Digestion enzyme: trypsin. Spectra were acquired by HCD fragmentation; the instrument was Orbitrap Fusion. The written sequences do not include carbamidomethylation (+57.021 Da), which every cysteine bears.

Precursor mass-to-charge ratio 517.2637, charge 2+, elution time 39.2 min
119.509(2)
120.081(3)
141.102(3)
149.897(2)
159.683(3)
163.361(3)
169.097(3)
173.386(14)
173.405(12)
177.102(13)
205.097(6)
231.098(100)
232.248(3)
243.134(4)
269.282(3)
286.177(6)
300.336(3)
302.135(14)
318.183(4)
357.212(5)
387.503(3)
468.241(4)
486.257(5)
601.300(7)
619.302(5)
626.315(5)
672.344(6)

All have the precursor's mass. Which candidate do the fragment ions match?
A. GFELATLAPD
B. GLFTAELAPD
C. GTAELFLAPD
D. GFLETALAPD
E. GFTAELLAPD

Which one? D, GFLETALAPD.

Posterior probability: 0.99
Annotated peaks: 120.081 imm. F; 141.102 internal AP-CO; 169.097 internal AP; 177.102 a2; 205.097 b2; 231.098 y2; 243.134 internal LE; 286.177 internal TAL; 302.135 y3; 318.183 b3; 357.212 internal TALA; 468.241 y5-H2O; 486.257 y5; 601.300 b6-H2O; 619.302 b6